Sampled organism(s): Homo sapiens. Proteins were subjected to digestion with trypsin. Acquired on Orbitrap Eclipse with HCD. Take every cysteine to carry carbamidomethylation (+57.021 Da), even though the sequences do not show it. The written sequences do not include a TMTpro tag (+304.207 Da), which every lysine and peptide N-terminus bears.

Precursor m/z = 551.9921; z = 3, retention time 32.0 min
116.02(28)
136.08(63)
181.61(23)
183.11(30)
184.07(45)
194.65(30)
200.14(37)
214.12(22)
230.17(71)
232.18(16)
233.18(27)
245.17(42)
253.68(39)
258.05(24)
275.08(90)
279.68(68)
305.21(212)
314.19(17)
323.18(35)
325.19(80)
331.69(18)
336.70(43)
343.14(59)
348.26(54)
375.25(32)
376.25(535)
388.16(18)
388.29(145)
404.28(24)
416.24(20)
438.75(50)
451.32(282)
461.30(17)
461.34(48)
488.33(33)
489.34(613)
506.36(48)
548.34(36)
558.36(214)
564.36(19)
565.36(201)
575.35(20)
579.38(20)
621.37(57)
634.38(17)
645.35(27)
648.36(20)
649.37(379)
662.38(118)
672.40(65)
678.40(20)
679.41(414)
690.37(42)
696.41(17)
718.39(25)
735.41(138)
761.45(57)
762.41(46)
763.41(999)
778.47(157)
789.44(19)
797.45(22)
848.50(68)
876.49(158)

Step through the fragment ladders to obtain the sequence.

Precursor (3+) at m/z 551.9921: neutral mass 1652.954 Da.

y series, read from the C-terminus, beginning at water plus a proton (19.018):
y1 451.32: +432.30 = K(+304.21)
y2 565.36: +114.04 = N
y3 679.41: +114.05 = N
y4 778.47: +99.06 = V
Remainder from the last y ion to MH+: 875.49 = a stretch that the mass alone does not identify

We read the b series from the N-terminus, starting from a proton (1.007):
b1 376.25: +375.24 = A with the terminal +304.21
b2 489.34: +113.09 = L/I
b3 649.37: +160.03 = C(+57.02)
b4 763.41: +114.04 = N
b5 876.49: +113.08 = L/I

Peptide: ALCNIVNNK | calculated mass: 1652.953 Da. Telling L from I takes more than these masses.

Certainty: 0.99
Labelled peaks: internal-VN = 214.12, internal-CN = 275.08, whole tag = 305.21, y_3-NH3++ = 331.69, a_1 = 348.26, b_1 = 376.25, internal-LCN = 388.16, y_1 = 451.32, a_2 = 461.34, b_2 = 489.34, y_2-NH3 = 548.34, y_2 = 565.36, a_3 = 621.37, b_3 = 649.37, y_3-NH3 = 662.38, y_3 = 679.41, a_4 = 735.41, y_4-NH3 = 761.45, b_4 = 763.41, y_4 = 778.47, a_5 = 848.50, b_5 = 876.49